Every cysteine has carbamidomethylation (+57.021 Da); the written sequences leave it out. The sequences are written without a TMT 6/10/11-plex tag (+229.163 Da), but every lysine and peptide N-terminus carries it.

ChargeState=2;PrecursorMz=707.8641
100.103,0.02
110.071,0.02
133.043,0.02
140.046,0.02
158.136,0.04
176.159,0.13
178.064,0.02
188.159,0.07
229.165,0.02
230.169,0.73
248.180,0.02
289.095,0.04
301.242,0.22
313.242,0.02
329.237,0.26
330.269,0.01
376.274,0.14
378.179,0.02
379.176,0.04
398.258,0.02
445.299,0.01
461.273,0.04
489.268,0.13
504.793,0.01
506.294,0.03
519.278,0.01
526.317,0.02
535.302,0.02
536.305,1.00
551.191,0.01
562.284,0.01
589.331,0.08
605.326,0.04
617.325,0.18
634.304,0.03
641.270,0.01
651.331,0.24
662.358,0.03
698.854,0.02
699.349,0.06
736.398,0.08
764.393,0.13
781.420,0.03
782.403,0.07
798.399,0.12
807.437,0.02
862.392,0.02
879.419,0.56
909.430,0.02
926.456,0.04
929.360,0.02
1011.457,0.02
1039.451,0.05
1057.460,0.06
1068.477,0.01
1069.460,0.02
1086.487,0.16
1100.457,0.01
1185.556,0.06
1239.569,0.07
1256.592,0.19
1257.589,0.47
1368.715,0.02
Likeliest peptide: VCQFDCK (confidence 99%)
Calculated monoisotopic mass: 1413.7150 Da
Mass error: -1.0 ppm
Organism: Nematostella vectensis
Observed mass: 1413.714 Da
Matched peaks: [(133.043, "C(cam) immonium"), (230.169, "whole tag"), (289.095, "CQ internal"), (301.242, "a1"), (329.237, "b1"), (376.274, "y1"), (461.273, "a2"), (489.268, "b2"), (519.278, "y2-NH3"), (536.305, "y2"), (551.191, "CQFD internal"), (589.331, "a3"), (617.325, "b3"), (634.304, "y3-NH3"), (651.331, "y3"), (698.854, "prec-H2O++"), (699.349, "prec-NH3++"), (736.398, "a4"), (764.393, "b4"), (798.399, "y4"), (862.392, "b5-NH3"), (879.419, "b5"), (909.430, "y5-NH3"), (926.456, "y5"), (1011.457, "a6"), (1039.451, "b6"), (1068.477, "y6-H2O"), (1069.460, "y6-NH3"), (1086.487, "y6")]

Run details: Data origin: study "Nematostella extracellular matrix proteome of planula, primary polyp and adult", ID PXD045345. The origin of the sample is Nematostella vectensis. Recorded for this sample: material: decellularized mesoglea (extracellular matrix). The digesting enzyme was trypsin. What were the spectra measured on? Q Exactive.